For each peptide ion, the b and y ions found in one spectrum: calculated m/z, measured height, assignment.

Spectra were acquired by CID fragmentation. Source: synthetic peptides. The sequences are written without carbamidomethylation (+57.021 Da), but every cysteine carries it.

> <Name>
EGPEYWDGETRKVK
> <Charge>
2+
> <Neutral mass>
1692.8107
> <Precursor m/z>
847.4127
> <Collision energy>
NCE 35
m/z	Height	Annotation
1547.713	4	b(13)
1448.644	5	b(12)
1320.549	4	b(11)
1281.659	6	y(10)
1164.448	4	b(10)
1118.595	22	y(9)
1063.400	3	b(9)
934.358	3	b(8)
932.516	15	y(8)
877.336	23	b(7)
817.489	99	y(7)
782.891	99	y(13)²⁺
774.360	100	b(13)²⁺
762.309	7	b(6)
760.468	14	y(6)
754.381	13	y(12)²⁺
724.826	8	b(12)²⁺
660.778	1	b(11)²⁺
641.333	20	y(10)²⁺
631.425	17	y(5)
576.230	6	b(5)
530.377	11	y(4)
413.167	2	b(4)
409.248	1	y(7)²⁺
374.276	2	y(3)
$$$$

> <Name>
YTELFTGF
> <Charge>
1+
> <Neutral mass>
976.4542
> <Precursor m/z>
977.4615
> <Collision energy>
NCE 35
m/z	Height	Annotation
812.383	100	b(7)
755.361	67	b(6)
713.350	8	y(6)
654.313	48	b(5)
584.308	9	y(5)
507.245	16	b(4)
471.224	24	y(4)
394.161	13	b(3)
$$$$

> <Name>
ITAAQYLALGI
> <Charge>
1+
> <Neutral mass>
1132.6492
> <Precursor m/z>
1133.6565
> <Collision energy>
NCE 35
m/z	Height	Annotation
1020.572	2	y(10)
1002.562	52	b(10)
945.540	100	b(9)
832.456	47	b(8)
777.451	2	y(7)
761.419	13	b(7)
649.392	2	y(6)
648.335	5	b(6)
$$$$

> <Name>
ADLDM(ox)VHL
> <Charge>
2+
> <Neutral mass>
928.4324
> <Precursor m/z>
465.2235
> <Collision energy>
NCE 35
m/z	Height	Annotation
858.403	5	y(7)
798.345	6	b(7)
743.376	52	y(6)
661.286	5	b(6)
630.292	66	y(5)
562.218	6	b(5)
515.265	24	y(4)
429.705	13	y(7)²⁺
415.182	8	b(4)
399.676	16	b(7)²⁺
372.191	100	y(6)²⁺
368.229	13	y(3)
300.155	10	b(3)
269.161	13	y(2)
187.071	18	b(2)
$$$$

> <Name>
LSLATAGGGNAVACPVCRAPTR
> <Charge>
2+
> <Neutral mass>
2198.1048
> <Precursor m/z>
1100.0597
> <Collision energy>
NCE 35
m/z	Height	Annotation
1885.912	4	y(19)
1826.900	100	b(19)
1755.863	88	b(18)
1713.827	12	y(17)
1642.790	12	y(16)
1585.769	12	y(15)
1528.747	4	y(14)
1471.726	8	y(13)
1439.731	12	b(16)
1357.683	15	y(12)
1340.663	85	b(15)
1286.646	31	y(11)
1243.610	12	b(14)
1187.577	38	y(10)
1116.540	8	y(9)
1083.579	46	b(13)
1043.518	42	y(21)²⁺
1012.542	54	b(12)
1000.002	54	y(20)²⁺
962.480	8	b(20)²⁺
956.509	81	y(8)
943.460	65	y(19)²⁺
913.474	62	b(11)
907.941	65	y(18)²⁺
878.435	38	b(18)²⁺
859.457	12	y(7)
857.417	69	y(17)²⁺
842.437	38	b(10)
821.899	54	y(16)²⁺
793.388	35	y(15)²⁺
764.877	54	y(14)²⁺
760.388	12	y(6)
736.366	27	y(13)²⁺
728.394	19	b(9)
679.345	50	y(12)²⁺
671.372	8	b(8)
643.826	15	y(11)²⁺
614.351	8	b(7)
600.358	23	y(5)
557.329	12	b(6)
486.292	8	b(5)
444.257	65	y(4)
385.245	4	b(4)
373.219	38	y(3)
$$$$

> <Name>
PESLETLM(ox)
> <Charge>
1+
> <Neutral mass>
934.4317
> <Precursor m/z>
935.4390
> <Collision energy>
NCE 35
m/z	Height	Annotation
770.393	100	b(7)
709.344	10	y(6)
657.309	97	b(6)
622.312	8	y(5)
556.261	59	b(5)
509.228	6	y(4)
427.219	9	b(4)
380.185	4	y(3)
314.135	6	b(3)
279.137	3	y(2)
$$$$

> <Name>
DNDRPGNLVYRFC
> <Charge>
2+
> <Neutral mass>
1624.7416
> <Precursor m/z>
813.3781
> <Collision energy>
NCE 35
m/z	Height	Annotation
1144.538	3	b(10)
1125.551	23	y(9)
1028.498	2	y(8)
981.475	7	b(9)
971.477	2	y(7)
882.406	2	b(8)
857.434	3	y(6)
769.322	3	b(7)
755.865	100	y(12)²⁺
744.350	4	y(5)
724.357	5	b(12)²⁺
698.843	4	y(11)²⁺
650.823	14	b(11)²⁺
645.281	5	y(4)
641.330	70	y(10)²⁺
501.205	4	b(4)
482.218	1	y(3)
326.117	2	y(2)
$$$$